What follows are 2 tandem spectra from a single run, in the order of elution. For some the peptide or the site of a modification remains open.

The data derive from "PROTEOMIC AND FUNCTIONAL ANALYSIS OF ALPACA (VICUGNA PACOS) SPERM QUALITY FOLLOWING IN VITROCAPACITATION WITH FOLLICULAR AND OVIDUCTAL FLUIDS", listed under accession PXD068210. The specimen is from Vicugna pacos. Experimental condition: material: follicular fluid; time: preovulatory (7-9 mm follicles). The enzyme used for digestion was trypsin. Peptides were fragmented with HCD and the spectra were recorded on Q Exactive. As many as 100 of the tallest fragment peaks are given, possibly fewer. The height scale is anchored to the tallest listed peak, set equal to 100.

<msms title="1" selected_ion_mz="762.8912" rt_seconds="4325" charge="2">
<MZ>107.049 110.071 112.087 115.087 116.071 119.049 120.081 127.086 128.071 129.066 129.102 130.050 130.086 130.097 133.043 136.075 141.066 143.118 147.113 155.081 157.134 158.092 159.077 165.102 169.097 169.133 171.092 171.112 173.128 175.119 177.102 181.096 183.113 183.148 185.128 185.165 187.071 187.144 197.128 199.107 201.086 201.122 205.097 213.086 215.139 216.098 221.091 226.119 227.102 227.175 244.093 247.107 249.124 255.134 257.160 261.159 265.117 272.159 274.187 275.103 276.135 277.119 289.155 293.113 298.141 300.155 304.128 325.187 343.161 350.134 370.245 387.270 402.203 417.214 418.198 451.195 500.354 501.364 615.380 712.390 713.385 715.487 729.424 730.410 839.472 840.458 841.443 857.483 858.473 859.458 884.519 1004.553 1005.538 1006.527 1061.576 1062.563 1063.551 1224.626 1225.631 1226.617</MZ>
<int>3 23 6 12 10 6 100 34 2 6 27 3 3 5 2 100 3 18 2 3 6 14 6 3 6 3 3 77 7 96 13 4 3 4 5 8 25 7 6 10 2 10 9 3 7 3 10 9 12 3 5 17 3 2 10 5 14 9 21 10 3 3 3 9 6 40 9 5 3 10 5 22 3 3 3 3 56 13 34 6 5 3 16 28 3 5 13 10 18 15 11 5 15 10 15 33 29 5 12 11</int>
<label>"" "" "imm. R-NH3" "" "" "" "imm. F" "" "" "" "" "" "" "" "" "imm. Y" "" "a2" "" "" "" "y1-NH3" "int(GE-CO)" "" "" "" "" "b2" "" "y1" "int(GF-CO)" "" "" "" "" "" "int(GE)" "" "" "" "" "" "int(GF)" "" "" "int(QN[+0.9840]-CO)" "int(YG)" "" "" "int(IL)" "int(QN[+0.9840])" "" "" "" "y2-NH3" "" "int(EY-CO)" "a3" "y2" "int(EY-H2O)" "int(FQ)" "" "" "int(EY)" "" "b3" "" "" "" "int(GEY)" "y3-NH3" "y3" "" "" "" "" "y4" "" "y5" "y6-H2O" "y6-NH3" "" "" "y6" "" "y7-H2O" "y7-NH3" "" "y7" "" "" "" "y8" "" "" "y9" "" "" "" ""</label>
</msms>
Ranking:
1) LGEYGFQN[+0.9840]DILVR (45%)
2) LGEYGFQ[+0.9840]NDILVR (40%)
3) LGEYGFQNDILVR as its M+1 isotope (5%)

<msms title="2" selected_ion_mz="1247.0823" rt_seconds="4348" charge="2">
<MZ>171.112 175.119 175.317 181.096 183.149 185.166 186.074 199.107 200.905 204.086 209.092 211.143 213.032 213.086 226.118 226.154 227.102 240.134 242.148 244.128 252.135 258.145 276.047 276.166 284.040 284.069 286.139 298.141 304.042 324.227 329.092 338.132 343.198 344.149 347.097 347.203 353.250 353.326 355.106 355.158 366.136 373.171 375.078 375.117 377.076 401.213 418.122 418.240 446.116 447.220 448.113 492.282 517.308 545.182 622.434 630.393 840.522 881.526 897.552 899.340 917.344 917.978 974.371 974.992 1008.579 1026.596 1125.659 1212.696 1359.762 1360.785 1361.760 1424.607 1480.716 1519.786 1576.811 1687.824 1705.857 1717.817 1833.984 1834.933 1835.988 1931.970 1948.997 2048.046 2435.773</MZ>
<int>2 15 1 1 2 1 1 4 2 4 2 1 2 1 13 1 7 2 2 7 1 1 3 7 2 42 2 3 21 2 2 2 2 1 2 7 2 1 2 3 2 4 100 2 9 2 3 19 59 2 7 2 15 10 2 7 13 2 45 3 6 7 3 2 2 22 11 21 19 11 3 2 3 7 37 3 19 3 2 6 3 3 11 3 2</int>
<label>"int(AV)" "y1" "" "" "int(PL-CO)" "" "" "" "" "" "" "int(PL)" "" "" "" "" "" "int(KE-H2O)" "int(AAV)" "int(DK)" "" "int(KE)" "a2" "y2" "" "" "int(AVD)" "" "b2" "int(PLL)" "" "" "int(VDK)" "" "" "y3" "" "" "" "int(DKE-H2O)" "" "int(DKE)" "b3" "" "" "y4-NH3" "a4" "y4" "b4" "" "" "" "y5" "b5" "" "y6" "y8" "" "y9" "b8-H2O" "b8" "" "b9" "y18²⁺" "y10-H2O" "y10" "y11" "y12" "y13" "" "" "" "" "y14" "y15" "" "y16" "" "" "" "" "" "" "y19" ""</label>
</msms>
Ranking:
1) C[+39.9949]C[+57.0215]AAVDKEGC[+57.0215]FSVEGPLLVAATR (90%)
Matched intensity: 73%
Backbone bonds with an ion: 19 of 22
Order taken from the database: C1-C2, D6-K7, P16-L17